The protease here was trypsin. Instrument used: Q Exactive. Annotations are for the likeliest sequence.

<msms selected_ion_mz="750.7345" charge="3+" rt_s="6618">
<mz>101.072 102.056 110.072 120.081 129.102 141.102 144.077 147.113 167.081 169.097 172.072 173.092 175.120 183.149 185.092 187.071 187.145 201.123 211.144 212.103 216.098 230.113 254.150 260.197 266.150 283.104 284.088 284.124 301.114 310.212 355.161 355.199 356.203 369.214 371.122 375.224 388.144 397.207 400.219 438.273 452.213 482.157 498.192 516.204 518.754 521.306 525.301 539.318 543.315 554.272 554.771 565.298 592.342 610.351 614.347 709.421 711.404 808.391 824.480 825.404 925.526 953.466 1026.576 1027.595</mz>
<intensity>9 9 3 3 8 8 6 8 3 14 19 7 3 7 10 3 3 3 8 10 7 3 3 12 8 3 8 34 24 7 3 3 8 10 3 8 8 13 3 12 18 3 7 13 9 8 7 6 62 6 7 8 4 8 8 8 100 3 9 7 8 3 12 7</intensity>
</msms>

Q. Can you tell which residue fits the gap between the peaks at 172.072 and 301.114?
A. Gap 129.042: glutamate (E), residue mass 129.043.

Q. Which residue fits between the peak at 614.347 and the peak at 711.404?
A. gap=97.057; residue=proline (P); residue mass=97.053

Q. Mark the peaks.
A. 101.072 Imm-Q, 102.056 Imm-E, 129.102 y1-H2O, 141.102 int PA-CO, 144.077 a2, 147.113 y1, 169.097 int PA, 172.072 b2, 173.092 int TA, 183.149 int PL-CO, 187.071 int GE, 201.123 int VT, 211.144 int PL, 212.103 int QT-H2O, 216.098 int SQ, 230.113 int QT, 260.197 y2, 266.150 int PAP, 283.104 b3-H2O, 284.088 b3-NH3, 284.124 int PAD, 301.114 b3, 310.212 int PLV, 355.161 int APAD, 356.203 y7++, 371.122 b4-NH3, 375.224 y3, 388.144 b4, 397.207 int PADL, 400.219 int VQTA, 438.273 int QPLV, 452.213 int PAPAD, 498.192 b5-H2O, 516.204 b5, 525.301 y5-H2O, 539.318 int PLVQT, 543.315 y5, 565.298 int PAPADL, 610.351 int PLVQTA, 614.347 y6, 711.404 y7, 808.391 b8-NH3, 824.480 y8, 825.404 b8, 925.526 y9, 953.466 b9, 1026.576 y10

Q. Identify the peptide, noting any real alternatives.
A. NGESQPLVQTAVTTIPAPADLK - 90%

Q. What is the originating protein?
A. Fibronectin (FN1, Q28275), residues 1657 to 1678.

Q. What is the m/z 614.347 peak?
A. Ion: y6. m/z: 614.347. Corresponds to the last 6 residues (APADLK), charge 1+.